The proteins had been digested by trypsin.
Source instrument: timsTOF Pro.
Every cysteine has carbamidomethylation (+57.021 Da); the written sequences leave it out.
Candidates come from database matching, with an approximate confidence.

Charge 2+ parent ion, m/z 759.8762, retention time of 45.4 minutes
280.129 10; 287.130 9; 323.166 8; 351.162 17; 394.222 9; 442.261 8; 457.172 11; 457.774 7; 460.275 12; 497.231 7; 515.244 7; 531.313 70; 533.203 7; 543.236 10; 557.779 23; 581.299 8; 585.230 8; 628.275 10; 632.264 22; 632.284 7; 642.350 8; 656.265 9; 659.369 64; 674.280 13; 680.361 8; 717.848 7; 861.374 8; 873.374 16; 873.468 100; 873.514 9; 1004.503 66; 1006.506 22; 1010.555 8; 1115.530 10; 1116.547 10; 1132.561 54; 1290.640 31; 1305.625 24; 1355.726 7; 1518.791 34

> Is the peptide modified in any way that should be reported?
None.

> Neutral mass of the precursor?
1517.738 Da, which is the difference m/z − 1.00728 multiplied by 2.

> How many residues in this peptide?
14 residues in total.

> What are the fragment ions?
mz,ion
442.261,y4-H2O
460.275,y4
497.231,b5-H2O
515.244,b5
531.313,y5
557.779,y10-H2O 2+
628.275,b6-H2O
642.350,y6-NH3
659.369,y6
873.468,y8
1004.503,y9
1115.530,y10-NH3
1132.561,y10
1290.640,y12

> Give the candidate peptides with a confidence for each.
- EVSAQMDVQAEALK (99%)